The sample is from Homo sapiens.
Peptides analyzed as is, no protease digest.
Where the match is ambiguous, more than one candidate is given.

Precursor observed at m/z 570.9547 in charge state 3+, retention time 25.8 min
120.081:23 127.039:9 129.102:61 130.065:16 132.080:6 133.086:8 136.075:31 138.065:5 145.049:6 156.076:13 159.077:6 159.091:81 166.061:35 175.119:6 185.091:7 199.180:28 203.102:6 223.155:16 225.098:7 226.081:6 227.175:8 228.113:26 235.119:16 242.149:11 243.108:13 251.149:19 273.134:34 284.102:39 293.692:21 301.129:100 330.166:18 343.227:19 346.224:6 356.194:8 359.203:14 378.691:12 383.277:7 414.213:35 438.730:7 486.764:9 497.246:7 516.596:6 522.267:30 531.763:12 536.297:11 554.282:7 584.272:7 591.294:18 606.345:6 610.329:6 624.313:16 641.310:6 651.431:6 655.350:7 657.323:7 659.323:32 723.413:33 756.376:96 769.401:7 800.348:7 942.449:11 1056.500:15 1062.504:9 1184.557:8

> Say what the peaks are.
y2 +SP = 203.102 | y3 +R = 359.203 | y4 +Y = 522.267 | y5 +H = 659.323 | y5++ = 330.166 | y6 +P = 756.376 | y6++ = 378.691 | y7 +W = 942.449 | y8 +N = 1056.500 | y9 +Q = 1184.557 | y12+++ +HLI = 516.596 | b2 +YH = 301.129 | b3 +L = 414.213 | b5 +IQ = 655.350 | b6 +N = 769.401 | y2-H2O = 185.091 | y5-H2O = 641.310 | y9-NH3++ = 584.272 | a2 = 273.134 | internal-LI-CO = 199.180 | internal-HL-CO = 223.155 | internal-LI = 227.175 | internal-PH = 235.119 | internal-IQ = 242.149 | internal-QN = 243.108 | internal-HL = 251.149 | internal-IQN = 356.194 | internal-PHYR = 554.282 | immonium Y = 136.075 | immonium W = 159.091

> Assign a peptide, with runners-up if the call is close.
YHLIQNWPHYRSP
Estimated confidence: 0.99